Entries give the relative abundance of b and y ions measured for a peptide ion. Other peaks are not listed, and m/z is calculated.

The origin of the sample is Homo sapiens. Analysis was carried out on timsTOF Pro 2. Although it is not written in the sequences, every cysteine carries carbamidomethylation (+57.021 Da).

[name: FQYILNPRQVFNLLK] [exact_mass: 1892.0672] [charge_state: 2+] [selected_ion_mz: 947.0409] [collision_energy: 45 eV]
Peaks
> 276.13, 53.6 <b2>
> 439.20, 90.5 <b3>
> 487.32, 71.6 <y4>
> 552.28, 22.0 <b4>
> 665.37, 100.0 <b5>
> 779.41, 44.9 <b6>
> 1114.67, 73.2 <y9>
> 1160.62, 44.9 <b9>
> 1259.69, 25.2 <b10>
> 1341.80, 59.0 <y11>
> 1520.80, 55.9 <b12>

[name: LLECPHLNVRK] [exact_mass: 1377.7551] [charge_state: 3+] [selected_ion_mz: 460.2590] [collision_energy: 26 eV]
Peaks
> 383.74, 60.4 <y6^2+>
> 402.28, 35.6 <y3>
> 432.26, 45.9 <y7^2+>
> 512.28, 100.0 <y8^2+>
> 516.33, 13.1 <y4>
> 576.80, 75.2 <y9^2+>
> 616.83, 24.8 <b10^2+>
> 629.41, 44.1 <y5>
> 633.34, 68.9 <y10^2+>
> 750.36, 50.9 <b6>
> 766.47, 45.9 <y6>
> 863.44, 16.7 <b7>
> 863.52, 37.8 <y7>
> 1023.55, 10.8 <y8>

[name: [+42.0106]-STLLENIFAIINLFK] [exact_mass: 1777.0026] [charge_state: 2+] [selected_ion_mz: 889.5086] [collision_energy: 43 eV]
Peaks
> 344.18, 100.0 <b3>
> 457.27, 92.5 <b4>
> 521.31, 95.0 <y4>
> 634.39, 10.0 <y5>
> 700.35, 51.7 <b6>
> 747.48, 41.7 <y6>
> 813.44, 63.3 <b7>
> 960.50, 78.3 <b8>
> 965.58, 55.8 <y8>
> 1078.67, 25.0 <y9>
> 1192.71, 54.2 <y10>
> 1321.75, 49.2 <y11>

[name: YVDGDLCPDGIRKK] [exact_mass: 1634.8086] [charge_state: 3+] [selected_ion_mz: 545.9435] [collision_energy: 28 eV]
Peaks
> 378.17, 37.6 <b3>
> 435.19, 52.3 <b4>
> 487.27, 54.6 <y8^2+>
> 543.81, 57.8 <y9^2+>
> 550.21, 49.1 <b5>
> 601.41, 18.8 <y5>
> 629.83, 61.9 <y11^2+>
> 687.35, 100.0 <y12^2+>
> 716.44, 18.8 <y6>
> 736.88, 49.1 <y13^2+>
> 745.36, 38.1 <b13^2+>
> 813.49, 35.3 <y7>
> 973.52, 24.3 <y8>

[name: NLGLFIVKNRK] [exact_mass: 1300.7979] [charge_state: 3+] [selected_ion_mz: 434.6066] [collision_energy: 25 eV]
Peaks
> 228.13, 46.6 <b2>
> 303.21, 57.7 <y2>
> 379.26, 86.5 <y6^2+>
> 398.24, 100.0 <b4>
> 417.26, 62.0 <y3>
> 452.79, 53.9 <y7^2+>
> 509.33, 60.6 <y8^2+>
> 537.84, 67.3 <y9^2+>
> 545.35, 44.2 <y4>
> 594.38, 39.4 <y10^2+>
> 644.42, 43.3 <y5>
> 658.39, 51.9 <b6>
> 757.50, 53.4 <y6>
> 904.57, 30.3 <y7>

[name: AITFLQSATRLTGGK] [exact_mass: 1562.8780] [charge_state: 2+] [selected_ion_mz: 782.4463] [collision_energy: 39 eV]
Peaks
> 261.16, 100.0 <y3>
> 362.20, 41.0 <y4>
> 433.24, 46.8 <b4>
> 475.29, 55.1 <y5>
> 546.33, 52.6 <b5>
> 631.39, 63.5 <y6>
> 674.39, 13.5 <b6>
> 732.44, 34.0 <y7>
> 803.47, 68.6 <y8>
> 890.51, 14.7 <y9>
> 1018.56, 60.9 <y10>
> 1131.65, 53.2 <y11>
> 1202.69, 38.5 <b11>
> 1278.72, 32.1 <y12>
> 1303.74, 23.1 <b12>
> 1379.76, 27.6 <y13>
> 1417.78, 5.8 <b14>

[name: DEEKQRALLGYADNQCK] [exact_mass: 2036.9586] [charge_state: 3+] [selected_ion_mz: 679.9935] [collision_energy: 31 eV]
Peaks
> 307.14, 43.6 <y2>
> 429.21, 49.3 <b7^2+>
> 435.20, 27.3 <y3>
> 449.69, 100.0 <y7^2+>
> 478.20, 57.3 <y8^2+>
> 485.75, 87.2 <b8^2+>
> 502.21, 37.0 <b4>
> 542.29, 57.3 <b9^2+>
> 570.80, 47.6 <b10^2+>
> 630.27, 30.8 <b5>
> 652.34, 56.8 <b11^2+>
> 664.27, 35.7 <y5>
> 704.85, 46.7 <y12^2+>
> 735.31, 11.0 <y6>
> 745.37, 46.3 <b13^2+>
> 802.39, 24.7 <b14^2+>
> 832.93, 42.7 <y14^2+>
> 866.42, 35.7 <b15^2+>
> 897.45, 35.3 <y15^2+>
> 898.37, 32.2 <y7>
> 946.43, 44.0 <b16^2+>
> 955.39, 35.7 <y8>
> 970.50, 25.1 <b8>
> 1068.48, 67.8 <y9>
> 1083.58, 27.3 <b9>
> 1140.60, 20.3 <b10>

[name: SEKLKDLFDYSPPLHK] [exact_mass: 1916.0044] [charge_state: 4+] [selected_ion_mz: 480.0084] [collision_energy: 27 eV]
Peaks
> 217.08, 86.3 <b2>
> 397.26, 58.9 <y3>
> 458.26, 84.9 <b4>
> 478.75, 75.3 <y8^2+>
> 481.27, 85.6 <b8^2+>
> 494.31, 85.6 <y4>
> 538.78, 100.0 <b9^2+>
> 586.36, 37.7 <b5>
> 591.36, 67.1 <y5>
> 678.39, 50.7 <y6>
> 701.38, 47.9 <b6>
> 814.47, 73.3 <b7>
> 817.43, 15.8 <b14^2+>
> 1076.56, 44.5 <b9>
> 1239.63, 7.5 <b10>